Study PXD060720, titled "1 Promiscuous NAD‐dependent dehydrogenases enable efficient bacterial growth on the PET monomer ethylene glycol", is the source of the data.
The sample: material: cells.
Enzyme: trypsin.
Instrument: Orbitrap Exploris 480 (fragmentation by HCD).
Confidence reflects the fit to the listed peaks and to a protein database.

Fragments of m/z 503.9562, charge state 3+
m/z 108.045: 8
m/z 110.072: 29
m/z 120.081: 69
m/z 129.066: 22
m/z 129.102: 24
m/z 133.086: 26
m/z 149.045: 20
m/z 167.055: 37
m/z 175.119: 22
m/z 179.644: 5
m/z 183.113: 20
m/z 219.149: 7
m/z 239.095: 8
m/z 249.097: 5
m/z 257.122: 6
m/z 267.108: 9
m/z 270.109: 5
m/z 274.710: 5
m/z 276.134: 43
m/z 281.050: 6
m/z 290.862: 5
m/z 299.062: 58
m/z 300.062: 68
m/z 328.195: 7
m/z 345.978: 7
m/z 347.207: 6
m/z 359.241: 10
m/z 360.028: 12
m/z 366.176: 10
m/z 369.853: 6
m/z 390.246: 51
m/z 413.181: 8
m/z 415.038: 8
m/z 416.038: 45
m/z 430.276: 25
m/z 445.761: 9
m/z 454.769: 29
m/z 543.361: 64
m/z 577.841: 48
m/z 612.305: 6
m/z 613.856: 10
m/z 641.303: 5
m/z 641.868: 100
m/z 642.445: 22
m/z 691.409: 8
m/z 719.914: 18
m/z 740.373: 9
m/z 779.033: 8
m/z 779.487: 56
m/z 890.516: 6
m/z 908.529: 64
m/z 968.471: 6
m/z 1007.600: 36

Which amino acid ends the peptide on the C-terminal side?
Arginine (R)

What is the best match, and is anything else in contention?
* AGVGAFVEHVLAALR (prob. 99%)

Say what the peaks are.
{"y1": 175.12, "y3": 359.24, "y4": 430.28, "y5": 543.36, "y7": 779.49, "y7^2": 390.25, "y8": 908.53, "y8^2": 454.77, "y9": 1007.60, "y10^2": 577.84, "y12^2": 641.87, "y13^2": 691.41, "y14^2": 719.91, "b2": 129.07, "y8-H2O": 890.52, "y8-H2O^2": 445.76, "int(EH-H2O)": 249.10, "int(EH)": 267.11, "int(GAF)": 276.13, "int(VEH)": 366.18, "immonium H": 110.07, "immonium F": 120.08}

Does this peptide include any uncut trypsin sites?
No missed sites.

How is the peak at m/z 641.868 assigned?
m/z 641.868 is identified as y12^2, representing the last 12 residues (GAFVEHVLAALR), charge 2+.

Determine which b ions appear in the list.
b2.

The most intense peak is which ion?
m/z 641.868, ion y12^2, the last 12 residues (GAFVEHVLAALR), charge 2+.